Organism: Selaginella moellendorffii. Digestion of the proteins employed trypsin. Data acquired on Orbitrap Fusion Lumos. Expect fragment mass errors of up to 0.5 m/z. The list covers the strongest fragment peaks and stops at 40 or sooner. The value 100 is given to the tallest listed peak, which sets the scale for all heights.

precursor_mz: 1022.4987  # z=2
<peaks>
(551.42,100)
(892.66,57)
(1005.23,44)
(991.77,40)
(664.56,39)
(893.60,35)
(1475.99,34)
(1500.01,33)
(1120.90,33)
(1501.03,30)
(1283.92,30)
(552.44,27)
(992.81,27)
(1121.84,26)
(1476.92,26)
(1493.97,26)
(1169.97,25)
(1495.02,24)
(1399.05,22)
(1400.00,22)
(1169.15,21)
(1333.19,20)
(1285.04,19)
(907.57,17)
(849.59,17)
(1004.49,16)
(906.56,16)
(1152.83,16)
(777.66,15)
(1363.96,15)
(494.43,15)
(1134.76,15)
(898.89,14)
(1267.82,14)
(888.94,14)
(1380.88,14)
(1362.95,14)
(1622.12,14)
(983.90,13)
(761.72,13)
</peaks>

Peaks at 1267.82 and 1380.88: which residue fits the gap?
The residue mass of leucine or isoleucine (L/I) is 113.08, which matches the gap of 113.06.

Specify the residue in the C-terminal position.
R = arginine.

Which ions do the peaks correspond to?
y4 494.43, y5 551.42, y6 664.56, y7 777.66, y8 892.66, y9 991.77, y10 1120.90, y11 1283.92, y12 1399.05, y13 1500.01, b7 761.72, b10 1152.83, b11 1267.82, b12 1380.88, b13 1493.97, b15 1622.12, y16-H2O^2 898.89, b8-H2O 906.56, b8-NH3 907.57, b10-H2O 1134.76, b13-H2O 1475.99, y5 iso1 552.44, y8 iso1 893.60, y9 iso1 992.81, y10 iso1 1121.84, y11 iso1 1285.04, y12 iso1 1400.00, b13 iso1 1495.02, y13 iso1 1501.03

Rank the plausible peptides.
ETVSQTDYEVDLIGAFTR
Reliability: 99%

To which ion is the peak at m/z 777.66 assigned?
The ion y7 gives the peak at m/z 777.66; it corresponds to the last 7 residues (LIGAFTR), charge 1+.

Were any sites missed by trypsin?
No missed cleavages.